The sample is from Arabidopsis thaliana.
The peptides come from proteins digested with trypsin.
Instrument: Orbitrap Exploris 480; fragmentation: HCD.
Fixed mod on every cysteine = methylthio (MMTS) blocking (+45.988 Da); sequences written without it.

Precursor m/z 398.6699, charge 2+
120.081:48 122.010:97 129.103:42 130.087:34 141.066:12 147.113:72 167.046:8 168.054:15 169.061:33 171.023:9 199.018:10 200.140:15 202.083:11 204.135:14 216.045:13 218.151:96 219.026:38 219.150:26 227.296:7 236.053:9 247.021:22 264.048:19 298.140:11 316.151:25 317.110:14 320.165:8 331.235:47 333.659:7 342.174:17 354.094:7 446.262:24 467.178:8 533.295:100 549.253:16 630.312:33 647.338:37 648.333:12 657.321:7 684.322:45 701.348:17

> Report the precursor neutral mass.
Mass (neutral) 795.325 Da, computed as (m/z − 1.00728) × 2.

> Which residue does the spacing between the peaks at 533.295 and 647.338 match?
Observed 114.043, residue mass 114.043, matched to asparagine (N).

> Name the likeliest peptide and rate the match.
{"CNSDIAK": "99%"}

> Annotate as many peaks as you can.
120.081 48 unknown
122.010 97 a1
129.103 42 y1-H2O
130.087 34 y1-NH3
141.066 12 unknown
147.113 72 y1
167.046 8 unknown
168.054 15 unknown
169.061 33 unknown
171.023 9 unknown
199.018 10 unknown
200.140 15 y2-H2O
202.083 11 internal-NS
204.135 14 unknown
216.045 13 unknown
218.151 96 y2
219.026 38 unknown
219.150 26 unknown
227.296 7 unknown
236.053 9 a2
247.021 22 b2-NH3
264.048 19 b2
298.140 11 internal-SDI-H2O
316.151 25 internal-SDI
317.110 14 internal-NSD
320.165 8 unknown
331.235 47 y3
333.659 7 unknown
342.174 17 unknown
354.094 7 unknown
446.262 24 y4
467.178 8 unknown
533.295 100 y5
549.253 16 unknown
630.312 33 y6-NH3
647.338 37 y6
648.333 12 unknown
657.321 7 unknown
684.322 45 unknown
701.348 17 unknown

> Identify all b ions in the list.
b2.

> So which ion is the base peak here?
m/z 533.295 is y5: the last 5 residues (SDIAK), charge 1+.

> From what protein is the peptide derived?
Acetyl-CoA carboxylase 1 (ACC1, Q38970), residues 2170 to 2176 (not unique: other genes encoding it, 3).

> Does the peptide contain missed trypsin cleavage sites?
No missed sites.